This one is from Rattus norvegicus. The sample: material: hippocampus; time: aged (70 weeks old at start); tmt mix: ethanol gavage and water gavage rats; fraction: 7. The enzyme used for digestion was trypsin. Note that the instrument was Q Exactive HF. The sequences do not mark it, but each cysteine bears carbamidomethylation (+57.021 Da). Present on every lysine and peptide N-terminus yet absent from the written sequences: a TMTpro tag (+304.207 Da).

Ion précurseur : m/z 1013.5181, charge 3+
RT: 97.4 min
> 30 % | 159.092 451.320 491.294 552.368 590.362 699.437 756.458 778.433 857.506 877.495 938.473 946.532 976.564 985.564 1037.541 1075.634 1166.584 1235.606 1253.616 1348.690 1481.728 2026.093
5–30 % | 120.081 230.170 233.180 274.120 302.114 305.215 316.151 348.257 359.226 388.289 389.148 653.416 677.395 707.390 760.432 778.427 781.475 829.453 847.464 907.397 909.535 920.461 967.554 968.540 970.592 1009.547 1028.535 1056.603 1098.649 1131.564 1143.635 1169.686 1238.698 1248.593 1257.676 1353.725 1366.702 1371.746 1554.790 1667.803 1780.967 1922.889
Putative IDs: {"WVSTCVESLDWDSAIQTGFTK": "99%"}
Calculated monoisotopic mass: 3037.5352 Da
Matched intensity: 69%
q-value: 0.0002
Stretches of unproven order: T4-C5, D12-S13
Interpreted peaks: 756.458 = y4, 1166.584 = b7, 857.506 = y5, 552.368 = y2, 1037.541 = b6, 1481.728 = b10, 451.320 = y1, 938.473 = b5, 985.564 = y6, 159.092 = immonium W, 590.362 = b2, 1253.616 = b8, 1235.606 = b8-H2O, 1348.690 = b9-H2O, 699.437 = y3, 491.294 = b1, 968.540 = y6-NH3, 1098.649 = y7, 677.395 = b3, 1366.702 = b9, 120.081 = immonium F, 967.554 = y6-H2O, 1353.725 = y10-H2O, 920.461 = b5-H2O, 302.114 = internal DW, 1667.803 = b11, 760.432 = b4-H2O, 305.215 = whole tag, 1238.698 = y9-H2O, 1169.686 = y8, 316.151 = internal VES, 1009.547 = a6, 1371.746 = y10, 1922.889 = b14-H2O, 389.148 = internal CVE, 274.120 = internal DW-CO